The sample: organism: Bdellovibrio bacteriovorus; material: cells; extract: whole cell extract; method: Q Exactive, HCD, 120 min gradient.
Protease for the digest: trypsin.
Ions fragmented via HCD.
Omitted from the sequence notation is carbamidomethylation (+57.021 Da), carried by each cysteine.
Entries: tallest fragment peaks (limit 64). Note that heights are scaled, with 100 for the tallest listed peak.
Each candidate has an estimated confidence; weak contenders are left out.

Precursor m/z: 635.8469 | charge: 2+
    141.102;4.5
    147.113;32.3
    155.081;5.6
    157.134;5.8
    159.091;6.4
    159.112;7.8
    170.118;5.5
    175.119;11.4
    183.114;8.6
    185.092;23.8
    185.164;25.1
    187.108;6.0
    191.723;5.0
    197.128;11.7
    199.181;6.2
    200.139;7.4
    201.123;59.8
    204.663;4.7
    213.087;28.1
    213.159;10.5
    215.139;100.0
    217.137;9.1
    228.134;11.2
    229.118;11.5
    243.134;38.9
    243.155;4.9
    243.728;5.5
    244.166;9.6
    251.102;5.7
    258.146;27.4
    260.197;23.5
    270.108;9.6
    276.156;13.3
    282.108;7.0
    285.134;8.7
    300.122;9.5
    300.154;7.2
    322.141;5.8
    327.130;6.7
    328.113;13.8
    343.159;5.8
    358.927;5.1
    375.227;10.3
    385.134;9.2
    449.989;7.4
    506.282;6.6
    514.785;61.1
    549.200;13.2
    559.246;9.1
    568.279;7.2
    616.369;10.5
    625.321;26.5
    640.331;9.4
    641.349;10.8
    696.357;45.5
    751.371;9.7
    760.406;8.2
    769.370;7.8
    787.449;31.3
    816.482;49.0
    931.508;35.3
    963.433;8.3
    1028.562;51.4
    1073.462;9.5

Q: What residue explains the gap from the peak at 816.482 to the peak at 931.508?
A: The gap is 115.026, which matches aspartate (D), residue mass 115.027.

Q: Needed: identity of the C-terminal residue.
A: The residue is lysine (K).

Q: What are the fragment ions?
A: 215.139 is a2, 514.785 is y9 2+, 1028.562 is y9, 816.482 is y7, 243.134 is b2, 931.508 is y8, 147.113 is y1, 260.197 is y2, 616.369 is y5, 640.331 is internal PDSINI, 769.370 is b7

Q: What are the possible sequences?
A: EIPDSINIEIK - secure

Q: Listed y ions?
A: y1, y2, y5, y7, y8 and y9.

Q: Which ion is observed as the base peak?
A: Ion a2 is the peak at m/z 215.139: the first 2 residues (EI), charge 1+, minus CO.

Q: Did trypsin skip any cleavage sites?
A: There are none.